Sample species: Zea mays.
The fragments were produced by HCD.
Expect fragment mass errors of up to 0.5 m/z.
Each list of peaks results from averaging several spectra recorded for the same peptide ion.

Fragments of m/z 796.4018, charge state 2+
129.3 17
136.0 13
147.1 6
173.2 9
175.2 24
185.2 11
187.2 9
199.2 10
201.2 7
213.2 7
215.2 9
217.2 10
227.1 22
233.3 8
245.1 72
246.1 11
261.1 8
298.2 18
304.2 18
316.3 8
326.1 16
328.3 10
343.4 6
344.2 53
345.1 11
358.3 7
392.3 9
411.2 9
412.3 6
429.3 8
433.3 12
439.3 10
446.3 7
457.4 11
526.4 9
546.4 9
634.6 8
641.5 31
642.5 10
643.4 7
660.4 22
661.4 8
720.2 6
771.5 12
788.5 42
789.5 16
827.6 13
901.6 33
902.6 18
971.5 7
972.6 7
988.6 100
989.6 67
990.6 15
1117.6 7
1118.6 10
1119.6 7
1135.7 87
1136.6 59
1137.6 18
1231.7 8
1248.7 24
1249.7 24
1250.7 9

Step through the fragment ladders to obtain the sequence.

The 2+ precursor at m/z 796.4018 corresponds to a neutral mass of 1590.789 Da.

y series from the C-terminal end, starting value H2O + H+ (19.018):
y1 175.2: +156.2 = R
y2 304.2: +129.0 = E
y3 433.3: +129.1 = E
y4 546.4: +113.1 = L/I
y5 660.4: +114.0 = N
y6 788.5: +128.1 = K/Q
y7 901.6: +113.1 = L/I
y8 988.6: +87.0 = S
y9 1135.7: +147.1 = F
y10 1248.7: +113.0 = L/I
From the final y ion to the full peptide (MH+): 343.1 = a gap that this step does not resolve

b ions read from the N-terminal end; the starting point is a proton (1.007):
b2 245.1: +244.1 = a gap consistent with D + E, or F + P, or L/I + M, or M(+15.99) + P
b3 344.2: +99.1 = V
b4 457.4: +113.2 = L/I

Reading, N- to C-terminus: (244.1 Da)VLFSL(K/Q)NLEER (unresolved stretches are given as masses). L stands for leucine or isoleucine, which have the same mass.

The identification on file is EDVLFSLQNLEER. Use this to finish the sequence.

ED accounts for the 244.1 gap (calc. 244.070).
Peptide mass: 1590.789 Da (calculated).

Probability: 0.99
Assigned peaks:
y1 175.2
y2 304.2
y3 433.3
y4 546.4
y5 660.4
y6 788.5
y7 901.6
y8 988.6
y9 1135.7
y10 1248.7
b2 245.1
b3 344.2
b4 457.4
y8-NH3 971.5
y9-H2O 1117.6
y9-NH3 1118.6
y10-NH3 1231.7
b2-H2O 227.1
b3-H2O 326.1
b4-H2O 439.3
a2 217.2
a3 316.3
a4 429.3
y5 isotope 661.4
y6 isotope 789.5
y7 isotope 902.6
y8 isotope 989.6
y9-NH3 isotope 1119.6
y9 isotope 1136.6
y10 isotope 1249.7